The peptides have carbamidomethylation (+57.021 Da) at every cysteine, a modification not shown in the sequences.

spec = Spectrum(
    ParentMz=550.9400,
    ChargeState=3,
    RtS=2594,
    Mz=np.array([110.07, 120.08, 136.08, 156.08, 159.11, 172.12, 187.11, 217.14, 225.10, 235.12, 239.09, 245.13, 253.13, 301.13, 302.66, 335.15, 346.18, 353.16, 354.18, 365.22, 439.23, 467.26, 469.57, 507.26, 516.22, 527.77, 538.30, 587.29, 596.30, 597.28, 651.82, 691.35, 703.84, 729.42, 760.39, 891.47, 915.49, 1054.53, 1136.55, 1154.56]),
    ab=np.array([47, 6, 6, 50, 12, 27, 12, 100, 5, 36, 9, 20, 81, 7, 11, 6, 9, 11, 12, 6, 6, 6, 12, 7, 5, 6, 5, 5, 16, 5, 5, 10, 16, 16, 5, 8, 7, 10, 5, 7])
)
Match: MLSQHYTVSHLTPH (confidence 99%)
Chemical formula: C73H111N21O21S
Backbone bonds with an ion: 11 of 13
Neutral mass: 1649.798 Da
Residues whose order the peaks leave open: S3-Q4, T7-V8
Fragment ions:
110.07 imm. H
136.08 imm. Y
156.08 y1
159.11 int VS-CO
187.11 int VS
217.14 a2
225.10 int SH
235.12 y2-H2O
245.13 b2
253.13 y2
301.13 int HY
302.66 y5^2
335.15 int SQH-H2O
346.18 y6^2
353.16 int SQH
354.18 y3
439.23 int SHLT
467.26 y4
469.57 y12^3
507.26 y13^3
516.22 int SQHY
527.77 y9^2
587.29 y10-H2O^2
596.30 y10^2
597.28 b5
651.82 y11-NH3^2
691.35 y6
703.84 y12^2
891.47 y8
1054.53 y9

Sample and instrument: The sample under study is from Phaffia rhodozyma. The sample: strain: CBS 6938; material: cells; time: 12 h culture; extract: K-ε-GG ubiquitin remnant peptide enrichment. Proteins were subjected to digestion with trypsin. Instrument used: Q Exactive HF-X. Fragmentation used: HCD.